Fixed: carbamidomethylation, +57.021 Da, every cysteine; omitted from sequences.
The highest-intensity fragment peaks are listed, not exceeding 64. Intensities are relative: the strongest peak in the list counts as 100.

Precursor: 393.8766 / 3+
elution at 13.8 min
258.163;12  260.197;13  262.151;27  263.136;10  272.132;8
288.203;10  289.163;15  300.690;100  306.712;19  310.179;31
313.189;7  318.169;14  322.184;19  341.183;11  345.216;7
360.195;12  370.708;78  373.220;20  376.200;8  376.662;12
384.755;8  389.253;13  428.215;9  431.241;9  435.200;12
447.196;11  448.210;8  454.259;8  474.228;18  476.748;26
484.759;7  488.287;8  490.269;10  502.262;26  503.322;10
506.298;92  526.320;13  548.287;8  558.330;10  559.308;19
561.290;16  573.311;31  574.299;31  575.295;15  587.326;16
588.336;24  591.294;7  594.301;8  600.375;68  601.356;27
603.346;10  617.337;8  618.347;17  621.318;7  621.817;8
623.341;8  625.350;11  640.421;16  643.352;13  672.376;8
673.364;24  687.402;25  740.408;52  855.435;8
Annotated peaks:
310.179,y2 +YK
506.298,y4 +PV
643.352,y5 +H
322.184,y5^2
740.408,y6 +P
370.708,y6^2
855.435,y7 +D
476.748,y8^2 +P
318.169,y8^3
488.287,y4-H2O
431.241,internal-PHPV
447.196,internal-PDPH
594.301,internal-PHPVY
Leading candidate: NLPDPHPVYK
ID confidence: 0.99
Mods: none | Precursor error: -0.4 ppm | Explained intensity: 30% | Cleavages seen: 6 of 9 | Precursor neutral mass: 1178.608 Da

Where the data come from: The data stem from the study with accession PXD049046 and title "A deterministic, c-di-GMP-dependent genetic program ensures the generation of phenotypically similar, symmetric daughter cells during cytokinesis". Species sampled: Myxococcus xanthus. Experimental condition: material: cells; treatment: biotin 100 µM and cephalexin 35 µg/ml; time: 4 h; medium: 1% CTT liquid medium; extract: streptavidin enrichment of biotinylated proteins, on-bead tryptic digest. The protein sample was treated with trypsin for digestion. Instrument: Orbitrap Exploris 480, HCD.